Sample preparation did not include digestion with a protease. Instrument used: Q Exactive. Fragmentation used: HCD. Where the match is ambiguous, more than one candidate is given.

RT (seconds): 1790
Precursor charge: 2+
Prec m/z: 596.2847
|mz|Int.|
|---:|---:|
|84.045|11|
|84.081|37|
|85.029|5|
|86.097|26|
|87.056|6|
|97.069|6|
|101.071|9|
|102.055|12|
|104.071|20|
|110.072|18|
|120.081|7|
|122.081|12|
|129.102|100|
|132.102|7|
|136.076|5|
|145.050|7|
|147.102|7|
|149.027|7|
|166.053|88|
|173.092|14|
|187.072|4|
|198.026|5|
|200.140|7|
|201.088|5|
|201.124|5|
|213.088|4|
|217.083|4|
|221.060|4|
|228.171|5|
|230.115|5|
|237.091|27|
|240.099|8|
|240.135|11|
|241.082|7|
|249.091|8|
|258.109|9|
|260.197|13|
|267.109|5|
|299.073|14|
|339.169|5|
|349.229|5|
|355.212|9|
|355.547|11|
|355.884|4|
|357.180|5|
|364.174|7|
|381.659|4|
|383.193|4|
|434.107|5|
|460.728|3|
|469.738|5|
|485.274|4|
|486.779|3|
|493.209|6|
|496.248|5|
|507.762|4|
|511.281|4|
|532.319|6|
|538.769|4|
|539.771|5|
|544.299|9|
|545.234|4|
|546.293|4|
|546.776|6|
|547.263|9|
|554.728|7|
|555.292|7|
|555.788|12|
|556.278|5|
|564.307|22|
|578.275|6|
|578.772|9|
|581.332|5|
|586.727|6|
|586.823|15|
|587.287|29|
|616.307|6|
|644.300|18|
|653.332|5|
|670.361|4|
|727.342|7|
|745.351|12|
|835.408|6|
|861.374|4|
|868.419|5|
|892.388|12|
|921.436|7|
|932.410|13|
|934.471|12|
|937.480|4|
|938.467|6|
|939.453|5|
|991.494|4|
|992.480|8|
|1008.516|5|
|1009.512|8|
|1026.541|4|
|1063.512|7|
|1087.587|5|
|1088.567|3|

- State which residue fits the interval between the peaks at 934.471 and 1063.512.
  The residue matching the gap of 129.041 is glutamate (E), residue mass 129.043.

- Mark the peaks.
  84.045 → imm(E-H2O)
84.081 → imm(K-NH3)
86.097 → imm(L/I)
87.056 → imm(N)
101.071 → a1
102.055 → imm(E)
166.053 → y1
173.092 → y2-CH4SO
230.115 → a2
237.091 → y2
240.099 → b2-H2O
241.082 → b2-NH3
258.109 → b2
339.169 → b3-H2O
357.180 → b3
469.738 → b8-NH3 2+
485.274 → b4
581.332 → b5-NH3
587.287 → precursor-H2O 2+
835.408 → y7
934.471 → y8
937.480 → b8-H2O
938.467 → b8-NH3
1008.516 → b9-H2O
1009.512 → b9-NH3
1026.541 → b9
1063.512 → y9

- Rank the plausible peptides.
  QEVKIENNAM(+15.99), probable, 90%

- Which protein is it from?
  E3 ubiquitin-protein ligase UBR1 (UBR1, Q8IWV7), residues 1105 to 1114.

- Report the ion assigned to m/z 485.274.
  m/z 485.274 is assigned as b4, that is, the first 4 residues (QEVK), charge 1+.